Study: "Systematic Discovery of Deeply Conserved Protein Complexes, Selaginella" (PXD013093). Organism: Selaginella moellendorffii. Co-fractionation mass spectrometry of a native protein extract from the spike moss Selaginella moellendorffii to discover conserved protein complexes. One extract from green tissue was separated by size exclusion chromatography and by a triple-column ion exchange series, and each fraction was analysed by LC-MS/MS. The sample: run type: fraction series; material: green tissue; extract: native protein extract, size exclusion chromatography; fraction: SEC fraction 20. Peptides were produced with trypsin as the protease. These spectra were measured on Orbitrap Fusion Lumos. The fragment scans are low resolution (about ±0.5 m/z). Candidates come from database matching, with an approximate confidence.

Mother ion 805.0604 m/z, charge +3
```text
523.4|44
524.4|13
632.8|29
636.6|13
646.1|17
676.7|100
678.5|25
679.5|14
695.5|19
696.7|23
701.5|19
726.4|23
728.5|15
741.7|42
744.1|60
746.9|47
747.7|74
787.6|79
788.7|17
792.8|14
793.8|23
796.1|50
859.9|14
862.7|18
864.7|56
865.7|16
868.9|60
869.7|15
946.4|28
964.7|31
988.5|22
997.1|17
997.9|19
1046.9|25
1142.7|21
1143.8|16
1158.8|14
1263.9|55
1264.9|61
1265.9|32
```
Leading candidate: AIHVEQPSPAQLGDFQGDPHNR
Confidence: probable
Modifications: none
Formula: C104H157N33O34
Theoretical neutral mass: 2412.1571 Da
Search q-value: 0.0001
Measured neutral mass: 2412.159 Da
Peak labels: 523.4 y4, 524.4 y4 M+1, 636.6 b12++, 678.5 b6, 679.5 b6 M+1, 695.5 y6, 744.1 y20+++, 796.1 b15++, 862.7 b8, 868.9 y16++, 946.4 b18++, 997.1 y18++, 1046.9 y19++, 1142.7 y10, 1143.8 y10 M+1, 1158.8 b11